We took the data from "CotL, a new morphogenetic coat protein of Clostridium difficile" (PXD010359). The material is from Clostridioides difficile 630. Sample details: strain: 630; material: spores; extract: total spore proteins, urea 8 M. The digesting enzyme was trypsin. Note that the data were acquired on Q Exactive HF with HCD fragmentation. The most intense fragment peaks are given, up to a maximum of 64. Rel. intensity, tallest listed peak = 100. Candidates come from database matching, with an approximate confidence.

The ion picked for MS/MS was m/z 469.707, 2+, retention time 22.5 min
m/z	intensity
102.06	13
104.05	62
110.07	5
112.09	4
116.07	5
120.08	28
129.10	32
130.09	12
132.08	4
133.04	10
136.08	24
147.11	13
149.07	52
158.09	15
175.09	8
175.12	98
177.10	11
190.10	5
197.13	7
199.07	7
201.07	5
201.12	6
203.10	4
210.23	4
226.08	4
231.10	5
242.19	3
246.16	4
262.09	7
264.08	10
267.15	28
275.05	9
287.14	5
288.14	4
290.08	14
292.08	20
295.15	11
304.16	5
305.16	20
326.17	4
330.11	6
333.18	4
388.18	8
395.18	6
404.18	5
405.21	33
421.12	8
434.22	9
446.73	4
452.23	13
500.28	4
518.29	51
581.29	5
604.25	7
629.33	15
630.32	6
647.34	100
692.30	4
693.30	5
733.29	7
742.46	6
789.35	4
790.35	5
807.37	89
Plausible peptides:
1. MC[Carbamidomethyl]EITER (0.99)
Mods: carbamidomethylation on C2; Molecular formula: C36H63N11O14S2; Calculated mass: 937.3997 Da; Cleavages seen: 6 of 6; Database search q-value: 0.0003; Neutral mass: 937.399 Da; Residues whose order the peaks leave open: none
Fragment matches: imm. E at 102.06 | imm. M at 104.05 | imm. R-NH3 at 112.09 | imm. C(cam) at 133.04 | y1-NH3 at 158.09 | y1 at 175.12 | int(TE-CO) at 203.10 | int(TE) at 231.10 | int(C[Carbamidomethyl]E-CO) at 262.09 | a2 at 264.08 | y2-NH3 at 287.14 | int(C[Carbamidomethyl]E) at 290.08 | b2 at 292.08 | y2 at 304.16 | y3-NH3 at 388.18 | y6-H2O++ at 395.18 | y6++ at 404.18 | y3 at 405.21 | b3 at 421.12 | y4-H2O at 500.28 | y4 at 518.29 | y5-H2O at 629.33 | y5 at 647.34 | y6-H2O at 789.35 | y6-NH3 at 790.35 | y6 at 807.37